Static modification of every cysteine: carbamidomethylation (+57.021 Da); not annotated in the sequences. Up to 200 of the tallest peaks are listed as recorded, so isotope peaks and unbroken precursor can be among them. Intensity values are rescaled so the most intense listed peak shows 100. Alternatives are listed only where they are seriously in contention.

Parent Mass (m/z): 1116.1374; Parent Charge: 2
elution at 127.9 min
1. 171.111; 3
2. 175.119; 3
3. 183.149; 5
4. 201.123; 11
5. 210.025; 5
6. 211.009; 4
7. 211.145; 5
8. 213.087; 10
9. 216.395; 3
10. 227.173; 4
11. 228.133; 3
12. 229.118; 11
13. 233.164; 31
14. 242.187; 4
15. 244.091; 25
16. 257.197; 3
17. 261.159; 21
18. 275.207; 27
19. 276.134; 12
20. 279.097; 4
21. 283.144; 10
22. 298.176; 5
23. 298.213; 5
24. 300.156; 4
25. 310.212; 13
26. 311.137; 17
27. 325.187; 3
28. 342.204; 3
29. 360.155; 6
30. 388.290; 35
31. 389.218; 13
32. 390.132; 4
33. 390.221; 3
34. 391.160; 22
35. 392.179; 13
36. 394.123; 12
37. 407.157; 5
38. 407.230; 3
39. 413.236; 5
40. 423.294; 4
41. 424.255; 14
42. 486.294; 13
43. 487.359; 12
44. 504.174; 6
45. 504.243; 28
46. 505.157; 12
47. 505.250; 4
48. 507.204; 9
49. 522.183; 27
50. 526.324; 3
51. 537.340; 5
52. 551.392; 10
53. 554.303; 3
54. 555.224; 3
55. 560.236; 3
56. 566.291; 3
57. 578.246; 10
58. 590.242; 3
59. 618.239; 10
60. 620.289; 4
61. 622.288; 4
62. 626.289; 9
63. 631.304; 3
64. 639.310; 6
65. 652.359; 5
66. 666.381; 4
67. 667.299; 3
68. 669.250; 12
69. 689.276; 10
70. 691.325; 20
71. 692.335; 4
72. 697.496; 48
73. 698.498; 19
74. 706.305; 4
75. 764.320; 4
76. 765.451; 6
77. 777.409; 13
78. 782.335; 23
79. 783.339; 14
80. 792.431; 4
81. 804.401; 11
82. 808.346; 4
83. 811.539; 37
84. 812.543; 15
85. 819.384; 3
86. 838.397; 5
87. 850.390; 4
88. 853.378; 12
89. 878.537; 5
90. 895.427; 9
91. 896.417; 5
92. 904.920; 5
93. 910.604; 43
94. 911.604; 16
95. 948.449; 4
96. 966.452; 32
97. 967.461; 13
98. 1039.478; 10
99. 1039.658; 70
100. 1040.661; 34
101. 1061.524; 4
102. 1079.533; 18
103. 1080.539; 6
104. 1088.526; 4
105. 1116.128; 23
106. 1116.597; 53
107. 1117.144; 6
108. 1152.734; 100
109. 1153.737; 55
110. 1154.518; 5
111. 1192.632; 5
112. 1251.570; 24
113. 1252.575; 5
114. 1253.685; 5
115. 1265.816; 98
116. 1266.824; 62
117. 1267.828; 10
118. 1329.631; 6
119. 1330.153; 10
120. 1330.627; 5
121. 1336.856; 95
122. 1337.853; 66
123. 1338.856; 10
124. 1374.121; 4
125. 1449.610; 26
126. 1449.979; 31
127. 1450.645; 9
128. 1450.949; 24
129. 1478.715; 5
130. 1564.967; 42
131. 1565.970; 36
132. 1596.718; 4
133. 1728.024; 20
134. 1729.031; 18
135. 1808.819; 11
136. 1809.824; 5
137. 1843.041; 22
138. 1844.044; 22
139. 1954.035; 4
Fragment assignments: 275.207 y2, 388.290 y3, 487.359 y4, 697.496 y6, 811.539 y7, 910.604 y8, 1039.658 y9, 1152.734 y10, 1265.816 y11, 1336.856 y12, 1564.967 y14, 1728.024 y15, 1843.041 y16, 261.159 b2, 389.218 b3, 504.243 b4, 667.299 b5, 782.335 b6, 895.427 b7, 966.452 b8, 1079.533 b9, 1192.632 b10, 257.197 y2-H2O, 764.320 b6-H2O, 948.449 b8-H2O, 1061.524 b9-H2O, 233.164 a2, 639.310 a5, 183.149 internal-PL-CO, 201.123 internal-DL-CO, 211.145 internal-PL, 227.173 internal-LL, 229.118 internal-DL, 242.187 internal-IK, 244.091 internal-QD, 276.134 internal-FQ, 279.097 internal-DY, 298.213 internal-LAL, 300.156 internal-DLA, 310.212 internal-PLV, 325.187 internal-NPL, 342.204 internal-LEV, 391.160 internal-FQD, 392.179 internal-YDL, 394.123 internal-DYD, 407.157 internal-QDY, 413.236 internal-DLAL, 423.294 internal-PLVI, 424.255 internal-VNPL, 507.204 internal-DYDL, 522.183 internal-QDYD, 551.392 internal-PLVIK, 390.221 b3 isotope, 505.250 b4 isotope, 698.498 y6 isotope, 783.339 b6 isotope, 812.543 y7 isotope, 911.604 y8 isotope, 967.461 b8 isotope, 1040.661 y9 isotope, 1080.539 b9 isotope, 1153.737 y10 isotope, 1266.824 y11 isotope, 1267.828 y11 2nd isotope, 1337.853 y12 isotope, 1338.856 y12 2nd isotope, 1565.970 y14 isotope, 1729.031 y15 isotope, 1844.044 y16 isotope
Candidates, best first:
1. LFQDYDLALLEVNPLVIKK (confidence 0.99)
Modified residues: none; Molecular formula: C106H171N23O29; Explained intensity: 72%; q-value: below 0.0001; Organism: Pseudomonas aeruginosa

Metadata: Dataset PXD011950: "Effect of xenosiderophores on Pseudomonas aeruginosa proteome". Sample species: Pseudomonas aeruginosa PAO1. Conditions of this sample: strain: PAO1; material: cell lysate; medium: iron-starvation medium. The proteins were cleaved with trypsin. Instrument used: Q Exactive.